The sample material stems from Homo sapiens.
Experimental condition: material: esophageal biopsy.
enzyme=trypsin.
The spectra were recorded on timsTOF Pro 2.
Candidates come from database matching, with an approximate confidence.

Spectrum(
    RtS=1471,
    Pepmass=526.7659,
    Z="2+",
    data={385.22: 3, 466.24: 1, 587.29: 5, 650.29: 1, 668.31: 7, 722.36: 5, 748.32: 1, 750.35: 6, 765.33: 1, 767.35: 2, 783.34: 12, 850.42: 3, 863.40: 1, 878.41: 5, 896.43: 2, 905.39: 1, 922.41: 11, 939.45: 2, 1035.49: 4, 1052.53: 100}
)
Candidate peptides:
- IRDW(ox)YQR | 0.90
Modifications: oxidation on W4
Monoisotopic mass: 1051.5199 Da
Precursor error: -2.5 ppm
Explained intensity: 93%
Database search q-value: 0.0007
Observed mass: 1051.517 Da
Residues whose order the peaks leave open: none
Identified fragments: 385.22 (b3), 466.24 (y3), 587.29 (b4), 668.31 (y4), 722.36 (a5), 750.35 (b5), 765.33 (y5-H2O), 783.34 (y5), 850.42 (a6), 878.41 (b6), 922.41 (y6-NH3), 939.45 (y6), 1052.53 (p)